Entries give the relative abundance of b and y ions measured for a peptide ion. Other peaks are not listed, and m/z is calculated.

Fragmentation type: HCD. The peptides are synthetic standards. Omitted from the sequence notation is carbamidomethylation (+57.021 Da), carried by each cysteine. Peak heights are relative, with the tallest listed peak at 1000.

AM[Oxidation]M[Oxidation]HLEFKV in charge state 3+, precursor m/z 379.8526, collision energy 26
118.09 : 469 [y1]
219.08 : 191 [b2]
246.18 : 496 [y2]
252.09 : 141 [b4^2]
308.63 : 41 [b5^2]
318.19 : 171 [y5^2]
366.12 : 72 [b3]
373.15 : 114 [b6^2]
386.72 : 231 [y6^2]
393.25 : 583 [y3]
460.24 : 906 [y7^2]
503.17 : 401 [b4]
510.74 : 75 [b8^2]
522.29 : 530 [y4]
533.76 : 1000 [y8^2]
616.26 : 84 [b5]
635.38 : 343 [y5]
745.30 : 252 [b6]
772.44 : 293 [y6]
892.37 : 107 [b7]

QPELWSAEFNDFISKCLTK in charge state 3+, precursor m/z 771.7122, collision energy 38
147.11 : 315 [y1]
226.12 : 52 [b2]
248.16 : 413 [y2]
355.16 : 40 [b3]
361.24 : 127 [y3]
368.70 : 39 [y6^2]
468.25 : 31 [b4]
498.78 : 41 [y8^2]
521.28 : 583 [y4]
613.32 : 27 [y10^2]
649.37 : 249 [y5]
686.85 : 95 [y11^2]
736.40 : 1000 [y6]
751.37 : 98 [y12^2]
786.89 : 31 [y13^2]
830.41 : 122 [y14^2]
849.49 : 471 [y7]
996.55 : 283 [y8]
1111.58 : 205 [y9]
1225.62 : 171 [y10]
1372.69 : 100 [y11]

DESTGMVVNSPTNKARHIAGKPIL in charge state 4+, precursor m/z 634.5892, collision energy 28
132.10 : 47 [y1]
245.08 : 627 [b2]
332.11 : 108 [b3]
342.24 : 130 [y3]
505.98 : 33 [y14^3]
534.99 : 20 [y15^3]
538.34 : 23 [y10^2]
573.00 : 73 [y16^3]
598.39 : 33 [y6]
606.02 : 266 [y17^3]
621.22 : 25 [b6]
639.05 : 300 [y18^3]
682.73 : 199 [y19^3]
701.73 : 627 [y20^3]
735.42 : 516 [y21^3]
758.46 : 203 [y14^2]
764.43 : 1000 [y22^3]
801.98 : 100 [y15^2]
859.00 : 314 [y16^2]
908.53 : 223 [y17^2]
958.07 : 80 [y18^2]
1052.10 : 37 [y20^2]

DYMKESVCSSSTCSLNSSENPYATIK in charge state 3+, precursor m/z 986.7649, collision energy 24
147.11 : 239 [y1]
260.20 : 249 [y2]
279.10 : 83 [b2]
361.24 : 448 [y3]
410.14 : 107 [b3]
432.28 : 160 [y4]
667.28 : 114 [b5]
692.40 : 731 [y6]
754.31 : 168 [b6]
806.44 : 387 [y7]
853.38 : 481 [b7]
935.48 : 221 [y8]
968.89 : 258 [b17^2]
1013.41 : 211 [b8]
1022.52 : 755 [y9]
1053.46 : 119 [y19^2]
1100.44 : 178 [b9]
1109.55 : 717 [y10]
1187.47 : 146 [b10]
1223.59 : 1000 [y11]
1274.50 : 96 [b11]
1336.67 : 260 [y12]
1375.55 : 167 [b12]
1423.71 : 248 [y13]
1583.74 : 102 [y14]
1735.70 : 90 [b15]

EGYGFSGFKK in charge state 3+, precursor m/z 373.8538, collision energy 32
147.11 : 326 [y1]
187.07 : 12 [b2]
211.64 : 16 [y3^2]
240.15 : 37 [y4^2]
275.21 : 286 [y2]
283.67 : 190 [y5^2]
357.20 : 131 [y6^2]
385.71 : 253 [y7^2]
407.16 : 7 [b4]
422.28 : 109 [y3]
467.25 : 18 [y8^2]
479.30 : 354 [y4]
495.76 : 6 [y9^2]
566.33 : 1000 [y5]
713.40 : 74 [y6]
770.42 : 251 [y7]

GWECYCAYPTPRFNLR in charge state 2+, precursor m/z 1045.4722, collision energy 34
175.12 : 894 [y1]
244.11 : 1000 [b2]
288.20 : 116 [y2]
373.15 : 232 [b3]
500.79 : 203 [y8^2]
533.18 : 163 [b4]
549.31 : 236 [y4]
582.32 : 241 [y9^2]
617.84 : 167 [y10^2]
696.24 : 116 [b5]
697.85 : 192 [y11^2]
779.39 : 133 [y12^2]
802.47 : 171 [y6]
859.40 : 822 [y13^2]
923.92 : 234 [y14^2]
1000.57 : 314 [y8]
1163.63 : 164 [y9]

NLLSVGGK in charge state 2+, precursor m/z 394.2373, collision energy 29
147.11 : 73 [y1]
204.13 : 136 [y2]
224.13 : 3 [y5^2]
228.13 : 220 [b2]
261.16 : 565 [y3]
280.67 : 15 [y6^2]
341.22 : 79 [b3]
360.22 : 271 [y4]
428.25 : 2 [b4]
447.26 : 675 [y5]
560.34 : 1000 [y6]
673.42 : 61 [y7]

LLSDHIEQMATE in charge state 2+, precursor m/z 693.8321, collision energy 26
148.06 : 337 [y1]
227.18 : 138 [b2]
249.11 : 1000 [y2]
320.15 : 92 [y3]
468.74 : 133 [b8^2]
534.26 : 112 [b9^2]
569.78 : 148 [b10^2]
620.31 : 194 [b11^2]
679.38 : 81 [b6]
808.42 : 151 [b7]
936.48 : 504 [b8]
1067.52 : 593 [b9]
1138.56 : 900 [b10]
1160.49 : 107 [y10]
1239.60 : 63 [b11]

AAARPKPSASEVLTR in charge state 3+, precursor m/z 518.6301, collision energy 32
143.08 : 295 [b2]
175.12 : 234 [y1]
214.12 : 35 [b3]
244.66 : 24 [y4^2]
276.17 : 175 [y2]
298.19 : 16 [b6^2]
346.71 : 220 [b7^2]
370.22 : 331 [b4]
388.22 : 14 [y7^2]
389.25 : 476 [y3]
390.23 : 120 [b8^2]
425.75 : 242 [b9^2]
467.27 : 39 [b5]
469.26 : 145 [b10^2]
480.26 : 406 [y9^2]
488.32 : 673 [y4]
533.79 : 255 [b11^2]
583.32 : 139 [b12^2]
592.84 : 35 [y11^2]
595.37 : 775 [b6]
617.36 : 445 [y5]
639.86 : 41 [b13^2]
670.89 : 39 [y12^2]
704.39 : 1000 [y6]
706.40 : 403 [y13^2]
741.92 : 210 [y14^2]
775.43 : 453 [y7]
779.45 : 67 [b8]
850.49 : 75 [b9]
862.46 : 457 [y8]
959.52 : 173 [y9]
1066.56 : 18 [b11]